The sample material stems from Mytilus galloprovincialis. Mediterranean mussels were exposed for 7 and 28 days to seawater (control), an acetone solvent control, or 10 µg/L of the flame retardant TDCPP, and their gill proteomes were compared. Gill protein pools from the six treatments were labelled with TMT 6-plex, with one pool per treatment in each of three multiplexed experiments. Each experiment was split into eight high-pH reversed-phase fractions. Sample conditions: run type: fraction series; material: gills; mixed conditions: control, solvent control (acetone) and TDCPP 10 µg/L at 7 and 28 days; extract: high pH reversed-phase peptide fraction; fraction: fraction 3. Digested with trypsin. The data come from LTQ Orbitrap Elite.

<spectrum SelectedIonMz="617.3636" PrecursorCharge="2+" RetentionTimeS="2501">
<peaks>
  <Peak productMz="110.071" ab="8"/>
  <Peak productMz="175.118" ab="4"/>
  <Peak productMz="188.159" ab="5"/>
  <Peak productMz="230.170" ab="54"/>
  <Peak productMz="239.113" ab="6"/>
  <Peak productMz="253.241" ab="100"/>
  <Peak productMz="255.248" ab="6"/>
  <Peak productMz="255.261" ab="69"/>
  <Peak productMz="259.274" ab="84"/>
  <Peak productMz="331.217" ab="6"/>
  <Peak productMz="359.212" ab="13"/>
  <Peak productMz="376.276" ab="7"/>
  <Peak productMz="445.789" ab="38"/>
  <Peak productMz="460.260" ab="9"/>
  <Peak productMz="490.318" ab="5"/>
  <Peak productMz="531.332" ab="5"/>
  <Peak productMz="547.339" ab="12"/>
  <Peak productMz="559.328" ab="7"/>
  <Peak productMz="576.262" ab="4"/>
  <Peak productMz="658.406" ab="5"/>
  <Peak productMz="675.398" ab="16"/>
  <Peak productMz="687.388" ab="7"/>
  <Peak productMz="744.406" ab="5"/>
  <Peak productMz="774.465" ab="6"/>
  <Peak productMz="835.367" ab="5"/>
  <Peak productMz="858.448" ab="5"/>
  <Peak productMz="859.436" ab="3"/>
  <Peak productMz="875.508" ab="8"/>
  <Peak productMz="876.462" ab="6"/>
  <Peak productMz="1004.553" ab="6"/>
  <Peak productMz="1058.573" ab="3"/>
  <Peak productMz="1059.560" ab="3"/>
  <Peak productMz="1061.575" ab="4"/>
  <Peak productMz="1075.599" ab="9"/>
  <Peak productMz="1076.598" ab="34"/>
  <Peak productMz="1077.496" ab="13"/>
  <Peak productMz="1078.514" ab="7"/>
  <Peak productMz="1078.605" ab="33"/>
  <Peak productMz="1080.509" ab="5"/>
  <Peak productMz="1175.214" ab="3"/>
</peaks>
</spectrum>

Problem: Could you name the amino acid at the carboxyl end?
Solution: It is lysine (K).

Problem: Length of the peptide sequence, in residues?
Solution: Residue count: 7.

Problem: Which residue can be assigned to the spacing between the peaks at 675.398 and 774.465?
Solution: Between the peaks lies a gap of 99.067, matching valine (V), for which the residue mass is 99.068.

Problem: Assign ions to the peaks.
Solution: 230.17 [whole tag] | 675.40 [y4] | 359.21 [b1] | 547.34 [y3] | 460.26 [b2] | 875.51 [y6] | 376.28 [y1] | 687.39 [b4] | 559.33 [b3] | 331.22 [a1] | 774.47 [y5] | 531.33 [a3] | 858.45 [b6] | 490.32 [y2] | 744.41 [b5]

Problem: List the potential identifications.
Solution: {"[TMT6plex]-ETVQGNK[TMT6plex]": "99%"}